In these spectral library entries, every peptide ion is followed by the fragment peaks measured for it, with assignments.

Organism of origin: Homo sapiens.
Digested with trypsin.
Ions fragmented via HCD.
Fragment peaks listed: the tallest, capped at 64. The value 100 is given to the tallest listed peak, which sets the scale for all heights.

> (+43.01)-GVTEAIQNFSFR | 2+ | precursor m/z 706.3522
1) mz[120.081]=6 = imm F
2) mz[129.102]=11
3) mz[130.086]=4
4) mz[157.097]=3
5) mz[157.133]=4
6) mz[172.108]=11 = a2
7) mz[175.119]=31 = y1
8) mz[183.113]=4
9) mz[185.092]=4
10) mz[200.103]=41 = b2
11) mz[203.103]=12 = int TE-CO
12) mz[213.087]=9 = int TE-H2O
13) mz[223.083]=4
14) mz[231.098]=33 = int TE
15) mz[235.119]=7
16) mz[240.134]=14
17) mz[242.150]=3 = int IQ
18) mz[255.146]=4
19) mz[257.124]=4
20) mz[258.145]=7
21) mz[262.118]=4 = int NF
22) mz[273.156]=3 = a3
23) mz[283.140]=73 = b3-H2O
24) mz[301.151]=25 = b3
25) mz[302.135]=35 = int TEA
26) mz[305.161]=7 = y2-NH3
27) mz[312.156]=5
28) mz[322.188]=12 = y2
29) mz[336.166]=5
30) mz[384.189]=3
31) mz[390.178]=5 = int QNF
32) mz[391.207]=4 = y3-H2O
33) mz[392.192]=6 = y3-NH3
34) mz[401.202]=3 = int VTEA
35) mz[409.220]=21 = y3
36) mz[412.183]=73 = b4-H2O
37) mz[430.193]=33 = b4
38) mz[501.231]=23 = b5
39) mz[532.324]=4
40) mz[556.289]=14 = y4
41) mz[614.315]=6 = b6
42) mz[653.307]=11 = y5-NH3
43) mz[663.292]=6
44) mz[670.331]=56 = y5
45) mz[688.363]=3
46) mz[689.277]=3
47) mz[689.412]=6
48) mz[763.353]=4
49) mz[780.382]=8 = y6-H2O
50) mz[781.361]=24 = y6-NH3
51) mz[798.389]=100 = y6
52) mz[856.414]=3 = b8
53) mz[876.439]=4
54) mz[893.465]=3 = y7-H2O
55) mz[909.954]=3
56) mz[911.474]=85 = y7
57) mz[965.488]=7 = y8-NH3
58) mz[982.511]=100 = y8
59) mz[1003.489]=5 = b9
60) mz[1069.406]=3
61) mz[1093.543]=7 = y9-H2O
62) mz[1111.552]=48 = y9
63) mz[1168.574]=5
64) mz[1212.600]=34 = y10
Confidence: confident

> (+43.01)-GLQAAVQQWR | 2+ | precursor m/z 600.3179
1) mz[120.081]=12
2) mz[129.102]=5
3) mz[130.087]=2
4) mz[131.118]=2
5) mz[136.076]=6
6) mz[143.118]=18 = int AV-CO
7) mz[147.113]=3
8) mz[155.082]=3
9) mz[158.092]=3 = y1-NH3
10) mz[159.091]=6 = imm W
11) mz[171.113]=12 = int AV
12) mz[172.108]=3 = int QA-CO
13) mz[175.119]=19 = y1
14) mz[186.124]=8 = a2
15) mz[200.103]=7 = int QA
16) mz[213.993]=2
17) mz[214.118]=41 = b2
18) mz[228.134]=3 = int VQ
19) mz[231.145]=14
20) mz[242.150]=19 = int LQ
21) mz[249.160]=2
22) mz[255.019]=5
23) mz[257.125]=3 = int QQ
24) mz[271.140]=4 = int QAA
25) mz[273.030]=4
26) mz[284.009]=7
27) mz[299.171]=12 = int AVQ
28) mz[313.188]=4 = int LQA
29) mz[315.040]=6
30) mz[325.187]=5
31) mz[342.177]=43 = b3
32) mz[344.169]=4 = y2-NH3
33) mz[353.181]=3
34) mz[361.198]=21 = y2
35) mz[370.208]=5 = int QAAV
36) mz[390.210]=4
37) mz[396.186]=6 = b4-NH3
38) mz[413.214]=56 = b4
39) mz[454.981]=2
40) mz[455.968]=3
41) mz[467.226]=2 = b5-NH3
42) mz[471.989]=3
43) mz[472.229]=4 = y3-NH3
44) mz[484.251]=22 = b5
45) mz[489.256]=23 = y3
46) mz[496.995]=8
47) mz[505.236]=6
48) mz[507.970]=2
49) mz[583.319]=2 = b6
50) mz[617.315]=53 = y4
51) mz[671.415]=3
52) mz[681.727]=3
53) mz[699.355]=2 = y5-NH3
54) mz[716.383]=60 = y5
55) mz[730.749]=2
56) mz[731.087]=2
57) mz[742.456]=4
58) mz[765.390]=4
59) mz[770.392]=4 = y6-NH3
60) mz[787.420]=85 = y6
61) mz[841.436]=4 = y7-NH3
62) mz[858.457]=100 = y7
63) mz[969.490]=13 = y8-NH3
64) mz[986.515]=22 = y8
Confidence: confident

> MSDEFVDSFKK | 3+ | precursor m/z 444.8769
1) mz[115.051]=2
2) mz[120.081]=29 = imm F
3) mz[124.076]=3
4) mz[129.102]=24 = y1-H2O
5) mz[130.086]=6 = y1-NH3
6) mz[146.063]=8
7) mz[147.113]=10 = y1
8) mz[149.045]=6
9) mz[157.061]=8
10) mz[167.056]=9
11) mz[175.072]=8 = int SD-CO
12) mz[185.056]=2 = int SD-H2O
13) mz[191.085]=8 = a2
14) mz[203.066]=20 = int SD
15) mz[217.082]=6 = int DE-CO
16) mz[219.079]=4 = b2
17) mz[219.149]=4
18) mz[225.044]=4
19) mz[231.114]=3
20) mz[245.077]=12 = int DE
21) mz[249.124]=8 = int EF-CO
22) mz[255.158]=4 = y4++
23) mz[275.208]=10 = y2
24) mz[276.171]=5 = int FK
25) mz[277.119]=6 = int EF
26) mz[310.177]=3
27) mz[312.672]=2 = y5++
28) mz[314.099]=4 = int SDE-H2O
29) mz[324.987]=3
30) mz[332.108]=19 = int SDE
31) mz[334.105]=4 = b3
32) mz[341.017]=8
33) mz[342.995]=3
34) mz[359.028]=100
35) mz[384.107]=2
36) mz[384.718]=2
37) mz[392.144]=7 = int DEF
38) mz[402.718]=4
39) mz[422.275]=6 = y3
40) mz[429.089]=9
41) mz[433.172]=3
42) mz[435.154]=2 = a4
43) mz[435.740]=6 = y7++
44) mz[461.167]=3
45) mz[463.148]=6 = b4
46) mz[479.177]=10 = int SDEF
47) mz[491.256]=12 = y8-H2O++
48) mz[500.262]=5 = y8++
49) mz[509.309]=18 = y4
50) mz[557.775]=8 = y9++
51) mz[562.216]=2
52) mz[578.250]=2
53) mz[592.206]=3 = b5-H2O
54) mz[601.290]=21 = y10++
55) mz[606.329]=4 = y5-H2O
56) mz[607.315]=3 = y5-NH3
57) mz[610.218]=5 = b5
58) mz[611.231]=6
59) mz[624.335]=50 = y5
60) mz[671.375]=3
61) mz[723.403]=29 = y6
62) mz[740.276]=4
63) mz[870.471]=29 = y7
64) mz[999.511]=9 = y8
Confidence: confident